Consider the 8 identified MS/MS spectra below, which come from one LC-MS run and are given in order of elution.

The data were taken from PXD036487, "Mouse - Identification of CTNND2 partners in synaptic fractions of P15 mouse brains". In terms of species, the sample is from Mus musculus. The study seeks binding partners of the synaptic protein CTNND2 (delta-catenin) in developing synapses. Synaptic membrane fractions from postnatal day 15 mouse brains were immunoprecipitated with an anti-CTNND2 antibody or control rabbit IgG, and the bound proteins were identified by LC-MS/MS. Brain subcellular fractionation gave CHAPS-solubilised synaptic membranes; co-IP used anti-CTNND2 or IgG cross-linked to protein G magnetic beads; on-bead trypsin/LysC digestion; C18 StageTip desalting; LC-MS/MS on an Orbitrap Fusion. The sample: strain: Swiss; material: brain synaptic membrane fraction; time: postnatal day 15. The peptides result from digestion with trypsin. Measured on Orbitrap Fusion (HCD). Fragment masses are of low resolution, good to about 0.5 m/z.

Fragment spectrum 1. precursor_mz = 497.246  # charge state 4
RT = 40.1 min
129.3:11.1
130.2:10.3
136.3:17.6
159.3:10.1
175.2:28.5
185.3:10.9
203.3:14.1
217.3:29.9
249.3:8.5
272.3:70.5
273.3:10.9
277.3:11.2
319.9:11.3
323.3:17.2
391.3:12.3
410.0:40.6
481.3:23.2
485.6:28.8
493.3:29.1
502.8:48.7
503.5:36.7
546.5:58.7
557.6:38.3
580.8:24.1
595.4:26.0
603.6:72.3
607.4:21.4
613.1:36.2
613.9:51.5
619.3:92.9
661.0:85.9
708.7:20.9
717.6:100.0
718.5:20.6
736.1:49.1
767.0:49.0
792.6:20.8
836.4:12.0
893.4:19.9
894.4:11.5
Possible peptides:
  MANHVLDNSGEWSLTRR 99%
Peaks accounted for: 175.2 = y1 | 410.0 = y6++ | 502.8 = y8++ | 546.5 = y9++ | 603.6 = y10++ | 661.0 = y11++ | 717.6 = y12++ | 767.0 = y13++ | 557.6 = y14+++ | 619.3 = y16+++ | 277.3 = b5++ | 391.3 = b7++

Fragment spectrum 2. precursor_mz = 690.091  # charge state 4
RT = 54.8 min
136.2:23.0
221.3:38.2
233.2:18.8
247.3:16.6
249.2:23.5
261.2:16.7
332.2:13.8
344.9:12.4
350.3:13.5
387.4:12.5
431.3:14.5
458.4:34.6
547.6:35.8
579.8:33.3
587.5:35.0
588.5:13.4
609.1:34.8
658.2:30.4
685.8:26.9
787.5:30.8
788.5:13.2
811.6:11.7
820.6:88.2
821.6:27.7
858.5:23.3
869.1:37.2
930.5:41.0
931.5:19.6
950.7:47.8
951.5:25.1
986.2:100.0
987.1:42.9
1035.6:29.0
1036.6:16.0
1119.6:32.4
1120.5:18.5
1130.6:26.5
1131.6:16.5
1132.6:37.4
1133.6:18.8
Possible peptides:
  KGYFEDRRPSANCDPYAVTEAIVR 90%
Peaks accounted for: 387.4 = y3 | 458.4 = y4 | 587.5 = y5 | 344.9 = y6++ | 787.5 = y7 | 858.5 = y8 | 820.6 = b14++ | 547.6 = b14+++ | 869.1 = b15++ | 579.8 = b15+++ | 950.7 = b16++ | 986.2 = b17++ | 332.2 = b3-NH3 | 811.6 = b14-H2O++ | 1035.6 = b18++ or b8-NH3 | 685.8 = precursor-H2O++++ | 136.2 = immonium Y | 588.5 = y5 isotope | 788.5 = y7 isotope

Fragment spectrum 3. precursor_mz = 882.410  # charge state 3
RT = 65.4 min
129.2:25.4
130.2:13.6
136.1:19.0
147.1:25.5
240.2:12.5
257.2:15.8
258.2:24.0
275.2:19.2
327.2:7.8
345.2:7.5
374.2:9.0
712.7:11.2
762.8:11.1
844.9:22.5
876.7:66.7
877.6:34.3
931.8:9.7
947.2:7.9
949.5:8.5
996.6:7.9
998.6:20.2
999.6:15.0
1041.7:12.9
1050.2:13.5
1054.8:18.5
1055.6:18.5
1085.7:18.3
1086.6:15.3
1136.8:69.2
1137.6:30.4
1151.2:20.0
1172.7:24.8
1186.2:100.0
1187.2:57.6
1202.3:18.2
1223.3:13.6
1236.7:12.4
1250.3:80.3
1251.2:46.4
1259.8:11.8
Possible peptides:
  (ac)-ASGSMATSEEERSLRECELYVQK 99%
Peaks accounted for: 147.1 = y1 | 275.2 = y2 | 374.2 = y3 | 762.8 = y12++ | 1050.2 = y17++ | 1085.7 = y18++ | 1151.2 = y19++ | 1223.3 = y21++ | 844.9 = y22+++ | 345.2 = b4 | 998.6 = b18++ | 1054.8 = b19++ | 1136.8 = b20++ | 1186.2 = b21++ | 1250.3 = b22++ | 129.2 = y1-H2O | 257.2 = y2-H2O | 947.2 = y15-H2O++ | 240.2 = b3-H2O | 327.2 = b4-H2O | 258.2 = b3 or y2-NH3 | 876.7 = precursor-H2O+++ | 136.1 = immonium Y

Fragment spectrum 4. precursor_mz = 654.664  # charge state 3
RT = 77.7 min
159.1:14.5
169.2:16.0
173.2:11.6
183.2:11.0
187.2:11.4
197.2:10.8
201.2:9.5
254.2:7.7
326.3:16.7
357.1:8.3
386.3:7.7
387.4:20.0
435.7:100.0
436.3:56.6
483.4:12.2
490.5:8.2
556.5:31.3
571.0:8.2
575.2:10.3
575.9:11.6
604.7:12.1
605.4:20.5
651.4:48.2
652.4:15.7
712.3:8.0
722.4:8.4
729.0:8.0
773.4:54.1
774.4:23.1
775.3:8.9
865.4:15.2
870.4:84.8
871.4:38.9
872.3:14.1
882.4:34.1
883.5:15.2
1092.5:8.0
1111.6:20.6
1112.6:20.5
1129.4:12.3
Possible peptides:
  ASLNPNDLGPLPPGWEER 90%
Peaks accounted for: 773.4 = y6 | 387.4 = y6++ | 870.4 = y7 | 435.7 = y7++ | 386.3 = b4 | 483.4 = b5 | 712.3 = b7 | 882.4 = b9 | 490.5 = b10++ | 1092.5 = b11 | 254.2 = b3-H2O | 865.4 = b9-NH3 | 774.4 = y6 isotope | 871.4 = y7 isotope | 883.5 = b9 isotope

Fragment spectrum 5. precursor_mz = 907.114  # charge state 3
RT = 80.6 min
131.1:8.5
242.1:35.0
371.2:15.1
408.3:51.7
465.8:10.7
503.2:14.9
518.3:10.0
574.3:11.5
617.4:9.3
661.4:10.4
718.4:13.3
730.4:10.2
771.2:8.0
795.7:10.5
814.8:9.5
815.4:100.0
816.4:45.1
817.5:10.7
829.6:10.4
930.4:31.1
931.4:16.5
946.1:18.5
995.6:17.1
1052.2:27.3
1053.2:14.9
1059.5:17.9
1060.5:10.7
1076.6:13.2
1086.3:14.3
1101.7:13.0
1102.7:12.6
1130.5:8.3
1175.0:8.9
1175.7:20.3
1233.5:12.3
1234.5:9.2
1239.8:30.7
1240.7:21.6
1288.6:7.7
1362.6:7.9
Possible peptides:
  LQEFVLVASKELECAEDPGSAGEAAR 99%
Peaks accounted for: 503.2 = y5 | 574.3 = y6 | 661.4 = y7 | 718.4 = y8 | 815.4 = y9 | 408.3 = y9++ | 930.4 = y10 | 465.8 = y10++ | 1059.5 = y11 | 1130.5 = y12 | 1233.5 = y13 | 1362.6 = y14 | 946.1 = y19++ | 995.6 = y20++ | 1052.2 = y21++ | 1101.7 = y22++ | 1175.0 = y23++ | 1239.8 = y24++ | 242.1 = b2 | 371.2 = b3 | 518.3 = b4 | 730.4 = b6 | 829.6 = b7 | 795.7 = b14++ | 617.4 = y13++ or b5 | 816.4 = y9 isotope | 931.4 = y10 isotope | 1060.5 = y11 isotope | 1234.5 = y13 isotope

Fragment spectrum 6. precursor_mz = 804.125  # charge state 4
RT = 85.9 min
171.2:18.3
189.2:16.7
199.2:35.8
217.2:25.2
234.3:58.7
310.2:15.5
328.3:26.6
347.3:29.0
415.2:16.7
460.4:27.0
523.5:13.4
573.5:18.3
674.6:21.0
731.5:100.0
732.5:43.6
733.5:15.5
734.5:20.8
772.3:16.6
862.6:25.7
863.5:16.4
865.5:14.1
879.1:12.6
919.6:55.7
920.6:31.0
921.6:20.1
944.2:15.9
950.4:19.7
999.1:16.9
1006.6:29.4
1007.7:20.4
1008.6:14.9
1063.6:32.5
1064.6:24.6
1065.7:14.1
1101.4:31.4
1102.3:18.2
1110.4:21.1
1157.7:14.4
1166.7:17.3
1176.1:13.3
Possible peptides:
  ESESCDCLQGFQLTHSLGGGTGSGMGTLLISK 90%
Peaks accounted for: 234.3 = y2 | 347.3 = y3 | 460.4 = y4 | 573.5 = y5 | 674.6 = y6 | 731.5 = y7 | 862.6 = y8 | 919.6 = y9 | 1006.6 = y10 | 1063.6 = y11 | 944.2 = y20++ | 1110.4 = y23++ | 217.2 = b2 | 999.1 = y21-H2O++ | 1101.4 = y23-H2O++ | 199.2 = b2-H2O | 328.3 = b3-H2O | 415.2 = b4-H2O | 189.2 = a2 | 732.5 = y7 isotope | 863.5 = y8 isotope | 920.6 = y9 isotope | 1007.7 = y10 isotope | 1064.6 = y11 isotope

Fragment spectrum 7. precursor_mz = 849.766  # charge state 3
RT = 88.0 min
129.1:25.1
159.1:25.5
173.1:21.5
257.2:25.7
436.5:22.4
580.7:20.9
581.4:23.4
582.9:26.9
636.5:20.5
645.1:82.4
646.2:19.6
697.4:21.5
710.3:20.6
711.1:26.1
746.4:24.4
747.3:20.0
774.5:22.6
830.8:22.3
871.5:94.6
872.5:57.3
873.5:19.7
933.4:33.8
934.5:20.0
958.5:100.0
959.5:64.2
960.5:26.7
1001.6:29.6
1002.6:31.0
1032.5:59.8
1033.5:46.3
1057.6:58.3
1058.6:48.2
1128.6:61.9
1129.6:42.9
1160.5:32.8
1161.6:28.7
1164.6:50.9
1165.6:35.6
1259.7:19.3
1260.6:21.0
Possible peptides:
  WQRFEDAVQQMAVSPSGALLWK 99%
Peaks accounted for: 774.5 = y7 | 871.5 = y8 | 436.5 = y8++ | 958.5 = y9 | 1057.6 = y10 | 1128.6 = y11 | 1259.7 = y12 | 933.4 = b7 | 1032.5 = b8 | 1160.5 = b9 | 580.7 = b9++ | 645.1 = b10++ | 710.3 = b11++ | 129.1 = y1-H2O | 1260.6 = a10 | 159.1 = immonium W | 872.5 = y8 isotope | 934.5 = b7 isotope | 1033.5 = b8 isotope | 1058.6 = y10 isotope | 1129.6 = y11 isotope | 1161.6 = b9 isotope

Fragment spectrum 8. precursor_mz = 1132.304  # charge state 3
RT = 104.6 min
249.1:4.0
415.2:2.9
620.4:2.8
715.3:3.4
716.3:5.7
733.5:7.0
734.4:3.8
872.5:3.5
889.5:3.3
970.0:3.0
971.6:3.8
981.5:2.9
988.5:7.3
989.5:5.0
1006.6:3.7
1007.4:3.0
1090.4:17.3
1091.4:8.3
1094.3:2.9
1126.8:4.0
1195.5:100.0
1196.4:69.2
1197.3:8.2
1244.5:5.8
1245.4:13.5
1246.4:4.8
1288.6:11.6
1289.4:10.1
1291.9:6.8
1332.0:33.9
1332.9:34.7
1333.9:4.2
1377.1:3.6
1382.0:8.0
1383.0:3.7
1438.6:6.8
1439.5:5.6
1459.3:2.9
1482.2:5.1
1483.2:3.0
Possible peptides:
  IFTASNVSSVPLPAENVTITAGQRIDLAVLLGK 90%
Peaks accounted for: 1090.4 = y21++ | 1195.5 = y23++ | 1288.6 = y25++ | 1332.0 = y26++ | 1438.6 = y28++ | 733.5 = b7 | 1006.6 = b10 | 715.3 = b7-H2O | 716.3 = b7-NH3 | 889.5 = b9-H2O | 1332.9 = b26-H2O++ | 734.4 = b7 isotope | 1007.4 = b10 isotope